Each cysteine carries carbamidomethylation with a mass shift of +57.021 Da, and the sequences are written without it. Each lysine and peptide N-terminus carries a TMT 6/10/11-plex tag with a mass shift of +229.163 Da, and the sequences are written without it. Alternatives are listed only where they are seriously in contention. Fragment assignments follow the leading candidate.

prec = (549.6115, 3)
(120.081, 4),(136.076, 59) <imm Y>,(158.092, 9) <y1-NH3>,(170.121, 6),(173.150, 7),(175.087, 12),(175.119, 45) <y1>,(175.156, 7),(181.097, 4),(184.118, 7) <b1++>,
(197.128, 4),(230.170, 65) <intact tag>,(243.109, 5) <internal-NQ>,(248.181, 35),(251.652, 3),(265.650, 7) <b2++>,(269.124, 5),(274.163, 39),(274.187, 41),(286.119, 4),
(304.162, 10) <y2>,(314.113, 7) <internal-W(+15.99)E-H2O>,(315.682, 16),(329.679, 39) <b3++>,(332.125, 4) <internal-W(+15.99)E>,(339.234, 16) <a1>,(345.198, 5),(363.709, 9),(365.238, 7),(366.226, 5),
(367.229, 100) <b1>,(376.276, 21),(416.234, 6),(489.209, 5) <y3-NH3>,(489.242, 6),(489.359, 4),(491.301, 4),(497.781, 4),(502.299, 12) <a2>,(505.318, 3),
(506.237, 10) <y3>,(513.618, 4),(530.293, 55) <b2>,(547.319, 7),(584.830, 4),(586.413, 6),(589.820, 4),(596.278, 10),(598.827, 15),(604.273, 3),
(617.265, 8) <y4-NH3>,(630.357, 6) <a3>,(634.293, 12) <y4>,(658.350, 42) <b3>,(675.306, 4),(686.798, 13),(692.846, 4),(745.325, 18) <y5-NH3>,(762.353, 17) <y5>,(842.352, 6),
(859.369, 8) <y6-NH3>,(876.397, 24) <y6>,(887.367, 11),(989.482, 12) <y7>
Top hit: HYQINQQW(+15.99)ER
Confidence in the match: very likely
Modified residues: oxidation on W8
Theoretical neutral mass: 1645.8164 Da
Explained intensity: 63%
Bond coverage: 9 of 9
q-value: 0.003
Protein match: Fibronectin (FN1, P02751)
Protein positions: 58-67
Organism: Homo sapiens
Precursor neutral mass: 1645.813 Da

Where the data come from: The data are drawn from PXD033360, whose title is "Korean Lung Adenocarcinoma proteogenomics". The sample was taken from Homo sapiens. Recorded for this sample: material: lung tissue; clinical group: never-smoker lung adenocarcinoma without EGFR or ALK alteration; extract: tryptic peptides, high-pH reversed-phase fraction, global proteome; fraction: 8. Digested with trypsin. Data were collected with HCD fragmentation on Q Exactive.